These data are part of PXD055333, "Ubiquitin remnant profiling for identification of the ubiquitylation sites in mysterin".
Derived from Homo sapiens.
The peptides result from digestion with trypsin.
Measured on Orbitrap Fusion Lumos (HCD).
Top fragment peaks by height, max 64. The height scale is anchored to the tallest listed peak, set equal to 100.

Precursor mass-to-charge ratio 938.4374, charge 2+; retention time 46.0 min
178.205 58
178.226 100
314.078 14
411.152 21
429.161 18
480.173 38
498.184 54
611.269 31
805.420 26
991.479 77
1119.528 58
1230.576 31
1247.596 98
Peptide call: (-17.03)-QDTTSIQQGETASK(+114.04)ER - probable, 90%
Mods: cyclisation to pyroglutamate on the N-terminus and a diglycine remnant of ubiquitin on K14
Cleavages seen: 5 of 15
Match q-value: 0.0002
Species: Homo sapiens
Measured neutral mass: 1874.860 Da
Matched peaks:
1247.596  y10
991.479  y8
1119.528  y9
498.184  b5-H2O
1230.576  y10-NH3
611.269  b6-H2O
805.420  y6
411.152  b4-H2O
429.161  b4